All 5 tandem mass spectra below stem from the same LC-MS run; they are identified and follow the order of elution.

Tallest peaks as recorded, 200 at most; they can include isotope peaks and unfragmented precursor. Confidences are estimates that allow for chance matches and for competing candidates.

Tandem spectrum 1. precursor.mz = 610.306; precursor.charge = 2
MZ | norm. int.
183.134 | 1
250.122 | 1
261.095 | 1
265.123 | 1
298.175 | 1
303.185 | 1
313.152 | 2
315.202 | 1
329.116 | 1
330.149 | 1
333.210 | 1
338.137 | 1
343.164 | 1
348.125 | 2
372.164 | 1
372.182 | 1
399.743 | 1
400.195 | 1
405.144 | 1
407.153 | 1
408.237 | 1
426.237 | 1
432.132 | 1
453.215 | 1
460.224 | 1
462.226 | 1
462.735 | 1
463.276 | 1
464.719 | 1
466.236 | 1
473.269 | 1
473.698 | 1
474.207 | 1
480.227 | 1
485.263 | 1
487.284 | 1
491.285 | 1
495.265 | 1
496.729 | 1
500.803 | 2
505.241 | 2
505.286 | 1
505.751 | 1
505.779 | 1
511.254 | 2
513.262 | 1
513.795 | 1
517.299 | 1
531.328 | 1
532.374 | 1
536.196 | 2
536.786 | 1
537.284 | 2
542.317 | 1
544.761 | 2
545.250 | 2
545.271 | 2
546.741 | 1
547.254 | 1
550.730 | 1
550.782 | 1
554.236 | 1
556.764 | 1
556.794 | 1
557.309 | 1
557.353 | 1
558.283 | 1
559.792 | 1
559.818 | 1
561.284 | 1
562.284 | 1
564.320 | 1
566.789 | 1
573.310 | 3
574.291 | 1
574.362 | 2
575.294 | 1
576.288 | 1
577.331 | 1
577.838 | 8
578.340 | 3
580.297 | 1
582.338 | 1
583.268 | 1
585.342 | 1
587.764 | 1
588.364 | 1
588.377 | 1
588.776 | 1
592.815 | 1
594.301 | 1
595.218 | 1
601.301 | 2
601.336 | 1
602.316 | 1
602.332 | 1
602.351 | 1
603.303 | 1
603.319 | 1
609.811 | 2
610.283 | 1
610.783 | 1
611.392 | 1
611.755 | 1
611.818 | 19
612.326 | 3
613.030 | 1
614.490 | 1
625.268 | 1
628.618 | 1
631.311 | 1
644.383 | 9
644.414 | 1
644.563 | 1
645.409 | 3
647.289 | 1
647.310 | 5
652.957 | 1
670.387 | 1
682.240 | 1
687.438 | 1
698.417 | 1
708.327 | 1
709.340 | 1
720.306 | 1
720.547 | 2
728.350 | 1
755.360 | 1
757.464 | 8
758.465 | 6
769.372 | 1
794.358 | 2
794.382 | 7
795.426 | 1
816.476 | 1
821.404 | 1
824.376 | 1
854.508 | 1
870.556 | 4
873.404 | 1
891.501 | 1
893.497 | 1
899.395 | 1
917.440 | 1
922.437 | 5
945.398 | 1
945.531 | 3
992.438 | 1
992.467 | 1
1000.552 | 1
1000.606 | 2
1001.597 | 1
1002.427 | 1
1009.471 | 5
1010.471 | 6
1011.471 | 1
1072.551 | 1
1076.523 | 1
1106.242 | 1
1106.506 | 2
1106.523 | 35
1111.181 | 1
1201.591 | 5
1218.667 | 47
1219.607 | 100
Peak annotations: prec (1219.607); y9 (1106.523); y6 (794.382); y8 13C (1010.471); y5 (647.310); y7 (922.437); y8 (1009.471); b5 (573.310); y8^2 (505.241); prec-H2O^2 (601.301); internal-PSQ (313.152); y9-NH3^2 (545.250); y9-H2O^2 (544.761); y8-NH3^2 (496.729); b8 (917.440); internal-PSQFS (547.254); b4 (426.237); y7-NH3^2 (453.215); b3 (298.175); y8-NH3 (992.438); y8 13C2 (1011.471)
Leading candidate: IPSQFSQEQR (99%)

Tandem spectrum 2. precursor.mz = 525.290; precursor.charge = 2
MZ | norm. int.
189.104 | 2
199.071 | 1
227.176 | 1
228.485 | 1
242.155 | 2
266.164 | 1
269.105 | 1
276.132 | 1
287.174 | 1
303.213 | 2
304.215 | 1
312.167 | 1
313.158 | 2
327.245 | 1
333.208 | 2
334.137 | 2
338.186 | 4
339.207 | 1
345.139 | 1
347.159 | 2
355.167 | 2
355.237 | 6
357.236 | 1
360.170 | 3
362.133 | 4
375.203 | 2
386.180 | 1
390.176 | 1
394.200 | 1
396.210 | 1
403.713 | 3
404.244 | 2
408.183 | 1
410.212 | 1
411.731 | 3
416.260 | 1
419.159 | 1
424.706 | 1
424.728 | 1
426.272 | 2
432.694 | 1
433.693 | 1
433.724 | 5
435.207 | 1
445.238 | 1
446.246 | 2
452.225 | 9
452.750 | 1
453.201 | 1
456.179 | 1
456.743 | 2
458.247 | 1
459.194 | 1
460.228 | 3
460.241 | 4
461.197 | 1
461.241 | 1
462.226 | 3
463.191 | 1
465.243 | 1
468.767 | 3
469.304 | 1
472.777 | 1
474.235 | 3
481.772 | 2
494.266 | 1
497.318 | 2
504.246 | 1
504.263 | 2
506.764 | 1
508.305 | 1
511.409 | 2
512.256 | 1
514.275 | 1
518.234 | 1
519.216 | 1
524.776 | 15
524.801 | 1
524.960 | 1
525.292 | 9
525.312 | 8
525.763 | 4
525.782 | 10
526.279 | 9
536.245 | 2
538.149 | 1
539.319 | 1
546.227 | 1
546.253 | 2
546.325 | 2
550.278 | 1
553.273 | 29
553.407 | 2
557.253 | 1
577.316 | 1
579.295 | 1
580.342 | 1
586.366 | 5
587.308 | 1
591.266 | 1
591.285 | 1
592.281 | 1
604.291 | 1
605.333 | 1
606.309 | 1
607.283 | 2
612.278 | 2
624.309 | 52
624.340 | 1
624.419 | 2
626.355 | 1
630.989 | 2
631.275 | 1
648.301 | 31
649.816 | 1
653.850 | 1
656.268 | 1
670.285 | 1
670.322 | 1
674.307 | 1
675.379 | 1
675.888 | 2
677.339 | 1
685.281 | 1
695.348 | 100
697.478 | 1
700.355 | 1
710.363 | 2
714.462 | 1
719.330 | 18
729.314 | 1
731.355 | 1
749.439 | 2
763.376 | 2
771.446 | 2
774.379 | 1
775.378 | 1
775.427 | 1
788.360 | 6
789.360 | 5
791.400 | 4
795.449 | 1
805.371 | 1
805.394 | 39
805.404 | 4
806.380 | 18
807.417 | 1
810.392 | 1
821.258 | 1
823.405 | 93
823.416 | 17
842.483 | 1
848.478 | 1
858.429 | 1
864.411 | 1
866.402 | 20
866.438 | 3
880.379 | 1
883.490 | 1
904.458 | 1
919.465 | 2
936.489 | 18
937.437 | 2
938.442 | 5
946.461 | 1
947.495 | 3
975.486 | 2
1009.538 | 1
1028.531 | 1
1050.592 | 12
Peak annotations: y6 (695.348); y7 (823.405); y5 (624.309); y7-H2O (805.394); y4 (553.273); y8 (936.489); y7-NH3 (806.380); prec^2 (525.292); y3 (452.225); b3 (355.237); y2 (338.186); y8-NH3^2 (460.241); y5-NH3 (607.283); b4 (426.272); y8-NH3 (919.465); y4-NH3 (536.245); b2 (227.176); b8-NH3 (858.429); b6-H2O (580.342); y6-H2O (677.339)
Leading candidate: LLQAATNYR (99%)

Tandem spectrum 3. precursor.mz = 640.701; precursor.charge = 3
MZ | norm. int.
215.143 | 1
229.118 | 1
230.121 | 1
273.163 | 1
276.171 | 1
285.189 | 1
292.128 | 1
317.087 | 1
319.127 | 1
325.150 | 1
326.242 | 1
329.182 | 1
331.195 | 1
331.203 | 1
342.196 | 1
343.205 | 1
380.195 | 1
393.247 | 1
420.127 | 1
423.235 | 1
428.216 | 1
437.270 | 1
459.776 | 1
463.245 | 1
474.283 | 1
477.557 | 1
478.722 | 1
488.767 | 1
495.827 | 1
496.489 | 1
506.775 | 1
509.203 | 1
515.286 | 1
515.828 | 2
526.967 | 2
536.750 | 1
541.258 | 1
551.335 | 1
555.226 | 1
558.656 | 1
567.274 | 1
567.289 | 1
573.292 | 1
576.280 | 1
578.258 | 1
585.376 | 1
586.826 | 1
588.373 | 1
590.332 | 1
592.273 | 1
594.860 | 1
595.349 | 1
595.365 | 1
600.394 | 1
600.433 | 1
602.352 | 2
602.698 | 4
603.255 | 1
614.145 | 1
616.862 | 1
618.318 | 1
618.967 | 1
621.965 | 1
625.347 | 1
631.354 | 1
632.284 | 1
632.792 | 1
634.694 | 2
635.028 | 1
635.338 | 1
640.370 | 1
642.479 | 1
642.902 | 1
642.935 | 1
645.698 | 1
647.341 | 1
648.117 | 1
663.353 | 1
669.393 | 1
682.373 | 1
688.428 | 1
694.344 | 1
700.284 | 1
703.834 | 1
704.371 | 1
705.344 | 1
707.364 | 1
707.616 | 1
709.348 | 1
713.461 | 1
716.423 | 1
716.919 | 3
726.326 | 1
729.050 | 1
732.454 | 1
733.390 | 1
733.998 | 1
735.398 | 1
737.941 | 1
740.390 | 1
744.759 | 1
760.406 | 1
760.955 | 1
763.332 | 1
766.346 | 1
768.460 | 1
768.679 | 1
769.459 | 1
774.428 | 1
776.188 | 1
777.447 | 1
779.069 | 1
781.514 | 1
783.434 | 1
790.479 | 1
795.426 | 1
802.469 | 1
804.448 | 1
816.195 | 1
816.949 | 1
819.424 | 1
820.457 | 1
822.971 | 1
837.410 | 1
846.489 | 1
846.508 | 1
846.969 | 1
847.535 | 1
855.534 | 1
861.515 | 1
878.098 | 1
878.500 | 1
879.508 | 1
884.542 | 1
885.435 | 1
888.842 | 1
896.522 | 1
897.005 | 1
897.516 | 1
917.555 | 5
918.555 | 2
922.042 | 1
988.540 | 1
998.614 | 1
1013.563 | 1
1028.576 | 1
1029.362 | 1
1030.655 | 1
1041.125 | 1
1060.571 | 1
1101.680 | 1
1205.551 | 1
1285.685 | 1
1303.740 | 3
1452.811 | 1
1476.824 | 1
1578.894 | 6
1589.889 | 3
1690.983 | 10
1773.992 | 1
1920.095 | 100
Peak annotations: prec (1920.095); y14 (1578.894); y8 (917.555); y12 (1303.740); b14 (1589.889); prec-H2O^3 (634.694); y8 13C (918.555); y9^2 (515.828); b16 (1773.992); b13 (1476.824); y15^2 (846.489); y11^2 (594.860); b3 (342.196); prec-H2O^3 13C (635.028); y3 (331.195); y6 (713.461); y13^2 (716.423); y10^2 (551.335); b10 (1060.571); b7 (819.424); y5 (600.394); y11^2 13C (595.365); y9 (1030.655); b2 (229.118); y10 (1101.680); b16-H2O^2 (878.500)
Leading candidate: DLLFKDSALGFLRIPSK (99%)

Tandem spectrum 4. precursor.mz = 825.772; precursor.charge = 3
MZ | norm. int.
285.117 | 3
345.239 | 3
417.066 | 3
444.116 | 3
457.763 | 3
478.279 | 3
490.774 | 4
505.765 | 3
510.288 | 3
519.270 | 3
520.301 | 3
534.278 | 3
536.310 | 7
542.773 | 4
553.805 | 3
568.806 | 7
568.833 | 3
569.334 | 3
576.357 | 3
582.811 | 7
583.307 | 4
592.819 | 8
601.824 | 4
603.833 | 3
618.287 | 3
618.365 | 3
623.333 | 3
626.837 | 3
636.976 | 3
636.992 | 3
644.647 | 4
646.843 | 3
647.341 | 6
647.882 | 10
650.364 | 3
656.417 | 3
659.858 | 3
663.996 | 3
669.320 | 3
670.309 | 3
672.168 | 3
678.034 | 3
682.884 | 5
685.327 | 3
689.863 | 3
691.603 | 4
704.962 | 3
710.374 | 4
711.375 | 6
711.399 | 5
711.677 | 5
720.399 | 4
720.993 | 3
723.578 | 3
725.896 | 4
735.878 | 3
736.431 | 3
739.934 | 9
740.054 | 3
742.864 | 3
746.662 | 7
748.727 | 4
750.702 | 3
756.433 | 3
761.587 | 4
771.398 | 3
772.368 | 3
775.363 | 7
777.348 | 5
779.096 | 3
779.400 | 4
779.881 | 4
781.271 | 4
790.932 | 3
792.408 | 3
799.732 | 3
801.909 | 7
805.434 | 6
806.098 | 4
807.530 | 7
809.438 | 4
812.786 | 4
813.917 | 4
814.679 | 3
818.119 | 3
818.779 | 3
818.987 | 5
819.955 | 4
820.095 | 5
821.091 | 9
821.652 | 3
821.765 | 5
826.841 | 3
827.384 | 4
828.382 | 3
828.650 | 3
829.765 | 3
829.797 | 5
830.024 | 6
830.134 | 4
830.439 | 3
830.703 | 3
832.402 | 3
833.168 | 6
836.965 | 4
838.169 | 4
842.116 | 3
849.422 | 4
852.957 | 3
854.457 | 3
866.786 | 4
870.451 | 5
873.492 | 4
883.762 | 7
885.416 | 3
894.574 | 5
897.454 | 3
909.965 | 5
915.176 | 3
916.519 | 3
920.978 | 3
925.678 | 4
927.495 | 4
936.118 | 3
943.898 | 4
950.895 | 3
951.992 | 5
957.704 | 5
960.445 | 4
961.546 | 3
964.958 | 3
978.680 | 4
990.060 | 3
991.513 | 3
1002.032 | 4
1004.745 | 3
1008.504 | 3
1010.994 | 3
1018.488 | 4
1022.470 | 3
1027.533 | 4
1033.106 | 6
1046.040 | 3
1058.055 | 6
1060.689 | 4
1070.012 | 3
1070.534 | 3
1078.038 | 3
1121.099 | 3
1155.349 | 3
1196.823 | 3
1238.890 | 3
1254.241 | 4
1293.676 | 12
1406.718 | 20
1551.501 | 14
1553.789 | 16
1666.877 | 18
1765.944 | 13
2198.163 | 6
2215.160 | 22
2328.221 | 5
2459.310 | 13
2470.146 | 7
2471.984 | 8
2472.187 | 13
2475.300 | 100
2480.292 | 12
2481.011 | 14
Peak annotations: prec (2475.300); b20 (2215.160); b13 (1406.718); b15 (1666.877); b14 (1553.789); b16 (1765.944); y11-H2O (1293.676); b11^2 (582.811); y4 (536.310); b20-NH3 (2198.163); y11-H2O^2 (647.341); b21 (2328.221); prec-NH3^3 (820.095); b11^2 13C (583.307); y6 (710.374); y7 (809.438); y13-NH3^2 (725.896); b12^2 (646.843); y5 (623.333); y7-NH3 (792.408); y14^2 (790.932)
Leading candidate: LGHSHLSYLGVQNFLVSSFKLE (90%)

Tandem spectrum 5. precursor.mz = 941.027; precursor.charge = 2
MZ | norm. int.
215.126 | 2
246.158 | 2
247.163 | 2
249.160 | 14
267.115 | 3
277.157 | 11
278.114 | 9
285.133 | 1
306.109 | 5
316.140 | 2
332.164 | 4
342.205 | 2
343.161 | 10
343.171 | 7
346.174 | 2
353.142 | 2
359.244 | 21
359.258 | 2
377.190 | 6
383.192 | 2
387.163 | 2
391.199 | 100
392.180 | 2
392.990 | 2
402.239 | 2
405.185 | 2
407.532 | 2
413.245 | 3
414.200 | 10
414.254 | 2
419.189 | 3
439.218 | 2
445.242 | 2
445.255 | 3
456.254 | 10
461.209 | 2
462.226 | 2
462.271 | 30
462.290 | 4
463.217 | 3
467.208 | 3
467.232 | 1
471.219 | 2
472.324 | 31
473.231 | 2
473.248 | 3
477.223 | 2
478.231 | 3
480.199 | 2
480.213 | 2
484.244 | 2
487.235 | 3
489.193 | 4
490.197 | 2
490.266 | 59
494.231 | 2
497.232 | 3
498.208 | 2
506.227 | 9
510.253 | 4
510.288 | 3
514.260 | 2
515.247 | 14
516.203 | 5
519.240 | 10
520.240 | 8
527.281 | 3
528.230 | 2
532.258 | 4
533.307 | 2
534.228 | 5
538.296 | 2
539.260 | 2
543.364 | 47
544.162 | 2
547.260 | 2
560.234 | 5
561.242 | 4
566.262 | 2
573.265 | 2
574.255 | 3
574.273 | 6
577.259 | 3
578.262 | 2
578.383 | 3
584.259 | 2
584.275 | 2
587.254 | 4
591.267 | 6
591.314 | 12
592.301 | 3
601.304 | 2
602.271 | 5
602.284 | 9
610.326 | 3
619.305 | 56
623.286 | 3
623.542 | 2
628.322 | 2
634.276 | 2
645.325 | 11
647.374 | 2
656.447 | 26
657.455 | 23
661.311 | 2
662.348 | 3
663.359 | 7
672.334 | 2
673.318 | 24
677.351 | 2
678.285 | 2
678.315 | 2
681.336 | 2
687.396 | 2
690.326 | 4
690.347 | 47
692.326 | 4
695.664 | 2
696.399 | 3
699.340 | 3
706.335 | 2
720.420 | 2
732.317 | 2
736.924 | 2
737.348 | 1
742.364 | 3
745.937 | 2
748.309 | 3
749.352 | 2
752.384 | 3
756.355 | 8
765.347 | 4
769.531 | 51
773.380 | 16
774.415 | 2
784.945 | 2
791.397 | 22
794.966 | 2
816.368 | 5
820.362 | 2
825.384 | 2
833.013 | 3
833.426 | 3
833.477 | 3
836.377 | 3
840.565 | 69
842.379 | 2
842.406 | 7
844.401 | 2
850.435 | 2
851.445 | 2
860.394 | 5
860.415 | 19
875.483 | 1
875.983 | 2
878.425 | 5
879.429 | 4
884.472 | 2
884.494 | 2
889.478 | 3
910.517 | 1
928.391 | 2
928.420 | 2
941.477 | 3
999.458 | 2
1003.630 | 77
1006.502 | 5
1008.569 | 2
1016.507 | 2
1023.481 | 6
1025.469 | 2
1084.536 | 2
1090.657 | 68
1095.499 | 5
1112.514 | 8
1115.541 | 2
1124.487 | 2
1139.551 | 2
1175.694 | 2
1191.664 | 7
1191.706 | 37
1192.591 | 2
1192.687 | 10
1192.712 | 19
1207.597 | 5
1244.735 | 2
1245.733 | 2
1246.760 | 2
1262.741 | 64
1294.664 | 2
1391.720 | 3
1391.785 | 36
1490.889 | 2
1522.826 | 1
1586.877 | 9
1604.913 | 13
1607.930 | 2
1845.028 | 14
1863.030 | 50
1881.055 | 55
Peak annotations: b3 (391.199); y9 (1003.630); y8 (840.565); y10 (1090.657); y12 (1262.741); b4 (490.266); b5 (619.305); prec (1881.055); y7 (769.531); y5 (543.364); b6 (690.347); y11 (1191.706); y13 (1391.785); y4 (472.324); a4 (462.271); y6 (656.447); b6-NH3 (673.318); b7 (791.397); y3 (359.244); b8-H2O (860.415); y11 13C (1192.712); b7-H2O (773.380); a2 (249.160); y15 (1604.913); a5 (591.314); b2 (277.157); internal-NVEA (414.200); internal-NVE (343.161); internal-YN (278.114); internal-YNVE (506.227); b5-NH3 (602.284); y15-H2O (1586.877); b10 (1112.514); b9-H2O (1023.481); b11-H2O (1207.597); b10-NH3 (1095.499); b8 (878.425); b8 13C (879.429); b13-H2O (1391.720); b4-NH3 (473.248); y13^2 (696.399); a6 (662.348); y14^2 (745.937); y2 (246.158); y12-H2O (1244.735); y16^2 (884.494); a10 (1084.536); b6-H2O (672.334); y16-NH3^2 (875.983); a8 13C (851.445); y14-H2O^2 (736.924); b5-H2O (601.304); a8 (850.435); y13-H2O^2 (687.396); y12-H2O 13C (1245.733); b14 (1522.826); y16-H2O^2 (875.483)
Leading candidate: LYNVEATSYALLALLAR (99%)

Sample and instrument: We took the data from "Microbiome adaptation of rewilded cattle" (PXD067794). Taxon: Bos taurus. Sample details: material: feces; setting: rewilded free-ranging herd, forest and coastal foraging; extract: microbial cell protein, in-gel tryptic digest. Proteolysis was carried out with trypsin. The spectra were recorded on timsTOF Pro.